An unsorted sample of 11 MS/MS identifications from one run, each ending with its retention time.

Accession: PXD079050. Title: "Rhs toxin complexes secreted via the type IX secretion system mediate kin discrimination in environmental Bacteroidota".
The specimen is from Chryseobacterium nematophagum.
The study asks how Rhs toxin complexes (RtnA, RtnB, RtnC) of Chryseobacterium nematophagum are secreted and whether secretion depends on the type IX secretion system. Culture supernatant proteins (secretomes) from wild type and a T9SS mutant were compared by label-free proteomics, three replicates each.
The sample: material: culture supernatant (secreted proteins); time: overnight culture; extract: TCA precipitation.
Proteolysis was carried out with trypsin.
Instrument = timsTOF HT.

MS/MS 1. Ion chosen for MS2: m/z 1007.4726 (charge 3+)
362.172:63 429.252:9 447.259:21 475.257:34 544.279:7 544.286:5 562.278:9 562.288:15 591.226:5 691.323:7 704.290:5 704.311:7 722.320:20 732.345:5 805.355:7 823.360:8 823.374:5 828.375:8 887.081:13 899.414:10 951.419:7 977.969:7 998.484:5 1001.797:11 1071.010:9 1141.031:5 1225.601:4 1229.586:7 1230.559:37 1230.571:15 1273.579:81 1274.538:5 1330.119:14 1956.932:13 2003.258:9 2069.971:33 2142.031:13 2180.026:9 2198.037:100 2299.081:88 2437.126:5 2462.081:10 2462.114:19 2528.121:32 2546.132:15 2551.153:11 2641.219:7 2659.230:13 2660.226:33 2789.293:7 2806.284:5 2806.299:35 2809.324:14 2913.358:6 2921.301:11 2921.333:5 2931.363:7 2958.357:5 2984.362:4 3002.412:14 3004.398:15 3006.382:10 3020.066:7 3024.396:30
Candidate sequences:
1. VDFISC[Carbamidomethyl]TGANLEEDLMNLVAHSHYER | confident
Fragment assignments: 362.172: b3+, 447.259: a4+, 475.257: b4+, 544.279: b5-H2O+, 562.288: b5+, 691.323: y5+, 704.311: b6-H2O+, 722.320: b6+, 805.355: b7-H2O+, 823.360: b7+, 828.375: y6+, 887.081: y23+++, 899.414: y7+, 951.419: b9+, 998.484: y8+, 1001.797: parent-NH3+++, 1071.010: y18++, 1141.031: y20-H2O++, 1225.601: y10+, 1273.579: y22++, 1330.119: y23++, 2069.971: y17+, 2180.026: y19-H2O+, 2198.037: y19+, 2299.081: y20+, 2528.121: y22-H2O+, 2546.132: y22+, 2641.219: y23-H2O+, 2659.230: y23+, 2660.226: y23+ isotope, 2789.293: y24-NH3+, 2806.299: y24+, 2921.333: y25+
RT: 68.8 min

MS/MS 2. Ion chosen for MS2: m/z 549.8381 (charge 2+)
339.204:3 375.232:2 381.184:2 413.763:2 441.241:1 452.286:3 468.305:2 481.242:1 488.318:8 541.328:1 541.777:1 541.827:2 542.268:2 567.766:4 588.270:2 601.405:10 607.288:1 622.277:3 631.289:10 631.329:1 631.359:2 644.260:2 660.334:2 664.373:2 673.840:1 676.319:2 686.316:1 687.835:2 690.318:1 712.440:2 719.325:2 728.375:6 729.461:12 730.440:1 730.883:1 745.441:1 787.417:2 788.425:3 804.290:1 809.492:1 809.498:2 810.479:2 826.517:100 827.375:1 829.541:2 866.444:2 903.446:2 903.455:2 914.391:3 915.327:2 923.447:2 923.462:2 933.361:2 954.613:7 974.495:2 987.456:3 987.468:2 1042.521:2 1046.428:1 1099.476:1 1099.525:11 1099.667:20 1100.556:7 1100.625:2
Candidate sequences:
1. GSKPQIIISR | confident
Fragment assignments: 339.204: int. PQI, 375.232: y3+, 413.763: y7++, 452.286: int. PQII, 481.242: b5-NH3+, 488.318: y4+, 541.328: parent-NH3++, 541.827: parent-NH3++ isotope, 601.405: y5+, 712.440: y6-NH3+, 729.461: y6+, 809.492: y7-NH3+, 826.517: y7+, 954.613: y8+
RT: 24.3 min

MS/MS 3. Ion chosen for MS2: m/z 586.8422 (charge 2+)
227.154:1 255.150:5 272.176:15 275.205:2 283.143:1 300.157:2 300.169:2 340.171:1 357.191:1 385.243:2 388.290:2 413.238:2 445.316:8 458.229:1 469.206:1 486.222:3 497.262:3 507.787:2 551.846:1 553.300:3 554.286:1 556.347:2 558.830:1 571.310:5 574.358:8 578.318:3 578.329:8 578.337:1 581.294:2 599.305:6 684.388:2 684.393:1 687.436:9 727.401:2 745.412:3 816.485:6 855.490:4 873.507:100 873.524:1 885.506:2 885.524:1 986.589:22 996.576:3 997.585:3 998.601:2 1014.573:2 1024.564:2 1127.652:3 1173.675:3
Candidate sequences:
1. WIGEIEGLKK | confident
Fragment assignments: 272.176: a2+, 275.205: y2+, 300.157: int. IGE, 300.169: b2+, 357.191: b3+, 388.290: y3+, 413.238: int. IGEI, 445.316: y4+, 556.347: y5-H2O+, 574.358: y5+, 578.329: parent-NH3++, 687.436: y6+, 816.485: y7+, 855.490: y8-H2O+, 873.507: y8+, 986.589: y9+
RT: 33.7 min

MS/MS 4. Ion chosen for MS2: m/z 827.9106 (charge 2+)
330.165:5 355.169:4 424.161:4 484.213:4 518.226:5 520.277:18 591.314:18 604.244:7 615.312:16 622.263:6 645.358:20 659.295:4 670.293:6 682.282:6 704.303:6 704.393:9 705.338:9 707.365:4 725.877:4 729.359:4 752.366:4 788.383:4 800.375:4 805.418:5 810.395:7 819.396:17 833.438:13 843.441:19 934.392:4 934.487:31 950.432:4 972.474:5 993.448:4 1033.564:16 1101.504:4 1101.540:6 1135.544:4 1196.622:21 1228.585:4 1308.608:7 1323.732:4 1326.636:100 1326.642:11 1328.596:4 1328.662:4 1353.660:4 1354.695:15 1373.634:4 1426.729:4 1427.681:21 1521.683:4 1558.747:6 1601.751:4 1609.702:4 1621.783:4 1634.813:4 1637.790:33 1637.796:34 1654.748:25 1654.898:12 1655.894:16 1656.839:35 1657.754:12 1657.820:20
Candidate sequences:
1. WNGTYVTELAPFEK | confident
Fragment assignments: 330.165: int. VTE, 520.277: y4+, 591.314: y5+, 622.263: b5+, 704.303: b6-NH3+, 704.393: y6+, 819.396: parent-NH3++, 833.438: y7+, 934.392: b8-NH3+, 934.487: y8+, 1033.564: y9+, 1135.544: b10+, 1196.622: y10+, 1354.695: y12+
RT: 47.9 min

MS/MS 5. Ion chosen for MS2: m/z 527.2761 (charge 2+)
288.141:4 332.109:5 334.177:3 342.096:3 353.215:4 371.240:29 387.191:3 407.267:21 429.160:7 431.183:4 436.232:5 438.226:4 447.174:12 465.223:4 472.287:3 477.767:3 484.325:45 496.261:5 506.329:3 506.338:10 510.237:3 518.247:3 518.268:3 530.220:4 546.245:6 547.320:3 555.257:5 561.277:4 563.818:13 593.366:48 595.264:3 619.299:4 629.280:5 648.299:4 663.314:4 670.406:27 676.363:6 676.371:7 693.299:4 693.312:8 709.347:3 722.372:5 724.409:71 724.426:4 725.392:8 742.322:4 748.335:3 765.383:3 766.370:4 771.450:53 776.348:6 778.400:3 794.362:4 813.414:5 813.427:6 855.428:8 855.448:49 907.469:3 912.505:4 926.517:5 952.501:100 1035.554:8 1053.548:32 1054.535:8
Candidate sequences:
1. TPMMSVFLK | confident
Fragment assignments: 334.177: int. SVF, 407.267: y3+, 447.174: int. PMMS, 506.338: y4+, 518.268: parent-H2O++, 546.245: int. PMMSV, 593.366: y5+, 629.280: b6-H2O+, 693.312: int. PMMSVF, 724.409: y6+, 766.370: a7+, 776.348: b7-H2O+, 794.362: b7+, 855.448: y7+, 952.501: y8+, 1053.548: parent+
RT: 45.3 min

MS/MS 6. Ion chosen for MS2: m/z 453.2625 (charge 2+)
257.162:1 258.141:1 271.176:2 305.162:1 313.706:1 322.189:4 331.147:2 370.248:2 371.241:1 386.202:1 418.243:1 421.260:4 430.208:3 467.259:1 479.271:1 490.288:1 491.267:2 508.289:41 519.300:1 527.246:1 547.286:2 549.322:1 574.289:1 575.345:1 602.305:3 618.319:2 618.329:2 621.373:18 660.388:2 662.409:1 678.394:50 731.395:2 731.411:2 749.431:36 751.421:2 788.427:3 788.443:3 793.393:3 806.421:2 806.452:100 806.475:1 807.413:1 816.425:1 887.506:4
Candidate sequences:
1. VGAGISVFR | confident
Fragment assignments: 305.162: y2-NH3+, 322.189: y2+, 421.260: y3+, 467.259: b6-H2O+, 491.267: y4-NH3+, 508.289: y4+, 621.373: y5+, 660.388: y6-H2O+, 678.394: y6+, 731.411: b8+, 749.431: y7+, 788.443: y8-H2O+, 806.452: y8+
RT: 34.6 min

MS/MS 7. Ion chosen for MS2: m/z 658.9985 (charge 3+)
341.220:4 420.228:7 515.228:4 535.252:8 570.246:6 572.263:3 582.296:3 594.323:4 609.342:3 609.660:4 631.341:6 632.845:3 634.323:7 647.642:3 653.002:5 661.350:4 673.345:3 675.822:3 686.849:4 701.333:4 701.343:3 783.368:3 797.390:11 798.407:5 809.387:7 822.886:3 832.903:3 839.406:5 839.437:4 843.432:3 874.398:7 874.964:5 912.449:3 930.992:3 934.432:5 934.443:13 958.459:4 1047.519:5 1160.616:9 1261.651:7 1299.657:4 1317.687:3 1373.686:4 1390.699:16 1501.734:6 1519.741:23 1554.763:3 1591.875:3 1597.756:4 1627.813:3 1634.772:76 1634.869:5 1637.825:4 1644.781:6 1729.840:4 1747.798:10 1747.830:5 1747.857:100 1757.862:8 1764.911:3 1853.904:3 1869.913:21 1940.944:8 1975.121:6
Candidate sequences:
1. NLLDEETLLHYVDC[Carbamidomethyl]LK | confident
Fragment assignments: 341.220: b3+, 420.228: y3+, 515.228: int. HYVD, 535.252: y4+, 631.341: y10++, 634.323: y5+, 653.002: parent-H2O+++, 686.849: y11-H2O++, 797.390: y6+, 809.387: y13-NH3++, 930.992: y15++, 934.443: y7+, 1047.519: y8+, 1160.616: y9+, 1261.651: y10+, 1373.686: y11-NH3+, 1390.699: y11+, 1501.734: y12-H2O+, 1519.741: y12+, 1634.772: y13+, 1729.840: y14-H2O+, 1747.857: y14+
RT: 58.5 min

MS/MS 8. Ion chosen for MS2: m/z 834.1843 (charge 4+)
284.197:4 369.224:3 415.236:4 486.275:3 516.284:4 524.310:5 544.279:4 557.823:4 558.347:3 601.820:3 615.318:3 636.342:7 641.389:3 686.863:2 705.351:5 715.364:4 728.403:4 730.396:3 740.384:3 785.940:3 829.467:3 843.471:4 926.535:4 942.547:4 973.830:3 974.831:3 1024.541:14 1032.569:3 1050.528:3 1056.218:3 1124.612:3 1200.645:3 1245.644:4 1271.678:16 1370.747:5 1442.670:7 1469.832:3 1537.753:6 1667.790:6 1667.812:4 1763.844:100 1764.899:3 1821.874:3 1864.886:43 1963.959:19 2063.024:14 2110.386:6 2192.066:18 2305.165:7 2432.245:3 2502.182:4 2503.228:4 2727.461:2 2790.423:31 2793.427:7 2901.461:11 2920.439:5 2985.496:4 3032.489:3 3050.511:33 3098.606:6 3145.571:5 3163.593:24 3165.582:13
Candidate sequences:
1. AVIMEPIM[Oxidation]KLEVVTPEEYMGDIVGDLNRR | confident
Fragment assignments: 284.197: b3+, 415.236: b4+, 486.275: int. PIM[Oxidation]K, 516.284: a5+, 544.279: b5+, 558.347: y4+, 636.342: b11++, 728.403: int. PIM[Oxidation]KLE, 730.396: y6+, 785.940: b14++, 829.467: y7+, 942.547: y8+, 973.830: y25+++, 1124.612: b10-H2O+, 1245.644: y11+, 1271.678: b11+, 1370.747: b12+, 1469.832: b13+, 1537.753: y13+, 1763.844: y15+, 1864.886: y16+, 1963.959: y17+, 2063.024: y18+, 2192.066: y19+, 2305.165: y20+, 2790.423: y24+, 2901.461: y25-H2O+, 2985.496: b27-H2O+, 3032.489: y26-H2O+, 3050.511: y26+, 3145.571: y27-H2O+, 3163.593: y27+
RT: 60.9 min

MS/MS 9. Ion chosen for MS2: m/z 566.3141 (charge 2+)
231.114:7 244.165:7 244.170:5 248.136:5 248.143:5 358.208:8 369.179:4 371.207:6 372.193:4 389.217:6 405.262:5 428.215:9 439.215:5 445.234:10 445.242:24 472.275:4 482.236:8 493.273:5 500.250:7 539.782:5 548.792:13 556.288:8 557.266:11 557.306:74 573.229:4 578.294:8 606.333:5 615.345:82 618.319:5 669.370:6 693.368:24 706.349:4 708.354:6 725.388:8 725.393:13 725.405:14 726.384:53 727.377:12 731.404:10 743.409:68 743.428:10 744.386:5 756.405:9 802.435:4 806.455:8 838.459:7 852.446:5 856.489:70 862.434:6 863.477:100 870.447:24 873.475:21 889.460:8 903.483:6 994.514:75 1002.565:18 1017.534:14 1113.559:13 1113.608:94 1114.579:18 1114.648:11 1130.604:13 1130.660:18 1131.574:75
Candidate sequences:
1. QFIQGISNPK | confident
Fragment assignments: 244.165: y2+, 248.143: a2+, 358.208: y3+, 371.207: b3-H2O+, 372.193: b3-NH3+, 389.217: b3+, 428.215: y4-NH3+, 445.242: y4+, 493.273: y9-H2O++, 500.250: b4-NH3+, 556.288: b5-H2O+, 557.266: b5-NH3+, 557.306: parent-H2O++, 615.345: y6+, 669.370: b6-H2O+, 725.393: y7-H2O+, 726.384: y7-NH3+, 743.409: y7+, 756.405: b7-H2O+, 856.489: y8+, 870.447: b8-H2O+
Probable co-eluting peptide: INTALDNTLR/2 at m/z 565.81, with 618.319: y5+, 731.404: y6+, 903.483: y8+, 1017.534: y9+
RT: 30.3 min

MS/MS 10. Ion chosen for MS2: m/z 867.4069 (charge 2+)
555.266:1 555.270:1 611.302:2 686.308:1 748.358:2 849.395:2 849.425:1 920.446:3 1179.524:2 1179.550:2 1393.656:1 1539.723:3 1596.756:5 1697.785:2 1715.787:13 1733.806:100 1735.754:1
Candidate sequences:
1. HGFGGVMQATHGQHNR | confident
Fragment assignments: 555.266: b6+, 611.302: y5+, 686.308: b7+, 748.358: y6+, 849.395: y7+, 920.446: y8+, 1179.550: y10+, 1539.723: y14+, 1596.756: y15+, 1733.806: parent+
RT: 19.3 min

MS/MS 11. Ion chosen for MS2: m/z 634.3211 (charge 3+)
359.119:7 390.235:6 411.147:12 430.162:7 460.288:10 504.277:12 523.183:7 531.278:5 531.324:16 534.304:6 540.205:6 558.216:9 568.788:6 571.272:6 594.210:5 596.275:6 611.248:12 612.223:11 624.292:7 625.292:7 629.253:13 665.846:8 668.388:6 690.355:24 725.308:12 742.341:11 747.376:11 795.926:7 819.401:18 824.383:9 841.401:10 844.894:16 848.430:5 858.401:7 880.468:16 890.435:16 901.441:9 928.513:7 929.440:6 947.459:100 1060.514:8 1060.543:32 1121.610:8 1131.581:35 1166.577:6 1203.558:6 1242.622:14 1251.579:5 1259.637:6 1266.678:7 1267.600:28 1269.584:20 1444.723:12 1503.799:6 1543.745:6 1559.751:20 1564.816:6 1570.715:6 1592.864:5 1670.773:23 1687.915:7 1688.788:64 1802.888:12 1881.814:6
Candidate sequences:
1. VIEDNAQAIGAEWNDKK | confident
Fragment assignments: 359.119: int. EDN, 390.235: y3+, 504.277: y4+, 571.272: b5+, 665.846: y12++, 690.355: y5+, 819.401: y6+, 824.383: b8-NH3+, 841.401: b8+, 844.894: y15++, 890.435: y7+, 901.441: y16++, 929.440: y8-H2O+, 947.459: y8+, 1060.543: y9+, 1131.581: y10+, 1242.622: y11-NH3+, 1259.637: y11+, 1444.723: y13+, 1559.751: y14+, 1670.773: y15-H2O+, 1688.788: y15+
RT: 31.8 min